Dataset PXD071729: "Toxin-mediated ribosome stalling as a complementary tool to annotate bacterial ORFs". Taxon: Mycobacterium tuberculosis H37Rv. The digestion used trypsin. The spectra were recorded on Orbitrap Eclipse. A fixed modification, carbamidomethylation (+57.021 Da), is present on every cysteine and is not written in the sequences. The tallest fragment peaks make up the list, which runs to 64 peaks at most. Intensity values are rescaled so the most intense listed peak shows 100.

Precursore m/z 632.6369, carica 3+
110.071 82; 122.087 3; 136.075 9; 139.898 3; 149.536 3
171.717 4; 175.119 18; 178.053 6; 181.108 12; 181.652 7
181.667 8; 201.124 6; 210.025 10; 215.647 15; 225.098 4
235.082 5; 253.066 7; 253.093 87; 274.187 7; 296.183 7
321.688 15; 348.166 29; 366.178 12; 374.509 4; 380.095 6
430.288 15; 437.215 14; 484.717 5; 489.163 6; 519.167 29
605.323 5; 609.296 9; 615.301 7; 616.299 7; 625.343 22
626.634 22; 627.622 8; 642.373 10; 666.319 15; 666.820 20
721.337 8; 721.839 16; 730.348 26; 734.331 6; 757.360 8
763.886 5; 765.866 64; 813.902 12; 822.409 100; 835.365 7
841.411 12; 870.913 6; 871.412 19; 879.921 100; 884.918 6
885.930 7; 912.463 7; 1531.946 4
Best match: HDLAQNSNSASEPDRVR - 99%
PTMs: none
Elemental formula: C75H122N28O30
Calculated mass: 1894.8882 Da
Error: +0.4 ppm
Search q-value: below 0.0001
Observed mass: 1894.889 Da
What each peak is: 175.119 y1; 274.187 y2; 430.288 y3; 215.647 y3²⁺; 642.373 y5; 321.688 y5²⁺; 609.296 y11²⁺; 666.319 y12²⁺; 730.348 y13²⁺; 765.866 y14²⁺; 822.409 y15²⁺; 879.921 y16²⁺; 253.093 b2; 366.178 b3; 437.215 b4; 625.343 y5-NH3; 841.411 y7-NH3; 721.337 y13-H2O²⁺; 721.839 y13-NH3²⁺; 757.360 y14-NH3²⁺; 813.902 y15-NH3²⁺; 870.913 y16-H2O²⁺; 871.412 y16-NH3²⁺; 235.082 b2-H2O; 348.166 b3-H2O; 225.098 a2; 626.634 p-H2O³⁺; 110.071 imm. H; 666.820 y12²⁺+i